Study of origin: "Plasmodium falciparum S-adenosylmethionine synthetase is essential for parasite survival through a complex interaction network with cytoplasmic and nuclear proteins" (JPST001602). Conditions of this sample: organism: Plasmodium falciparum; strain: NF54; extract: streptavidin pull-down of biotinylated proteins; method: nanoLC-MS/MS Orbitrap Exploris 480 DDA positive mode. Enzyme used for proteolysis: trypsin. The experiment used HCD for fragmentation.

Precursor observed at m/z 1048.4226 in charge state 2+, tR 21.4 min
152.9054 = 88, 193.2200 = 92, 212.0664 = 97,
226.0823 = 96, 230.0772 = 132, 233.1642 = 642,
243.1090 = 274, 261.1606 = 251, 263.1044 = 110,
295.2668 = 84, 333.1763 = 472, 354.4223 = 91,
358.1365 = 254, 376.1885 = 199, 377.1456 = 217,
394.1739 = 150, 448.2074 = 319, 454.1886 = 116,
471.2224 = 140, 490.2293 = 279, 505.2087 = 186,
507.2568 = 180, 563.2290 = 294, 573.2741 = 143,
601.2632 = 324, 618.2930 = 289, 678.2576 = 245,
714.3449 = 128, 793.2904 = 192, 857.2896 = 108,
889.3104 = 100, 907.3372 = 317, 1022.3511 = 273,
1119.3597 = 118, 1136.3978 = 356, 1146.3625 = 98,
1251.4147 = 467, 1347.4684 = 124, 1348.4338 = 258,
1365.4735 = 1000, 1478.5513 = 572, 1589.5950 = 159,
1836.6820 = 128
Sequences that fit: {"IFDNQLNDNDNDDDDGEK": "secure, 99%"}
Error: +2.7 ppm
Explained intensity: 84%
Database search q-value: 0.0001
Observed mass: 2094.831 Da
Order taken from the database: I1-F2, G16-K18
Peak assignments: y3 (333.18); y4 (448.21); y5 (563.23); y6 (678.26); y7 (793.29); y8 (907.34); y9 (1022.35); y10 (1136.40); y11 (1251.41); y12 (1365.47); y13 (1478.55); b2 (261.16); b3 (376.19); b4 (490.23); b5 (618.29); y8-H2O (889.31); y10-NH3 (1119.36); y12-H2O (1347.47); y12-NH3 (1348.43); y14-NH3 (1589.60); b5-NH3 (601.26); b6-NH3 (714.34); a2 (233.16); int DN (230.08); int NQ (243.11); int FD (263.10); int DNQ (358.14); int FDN (377.15); int DNQL (471.22)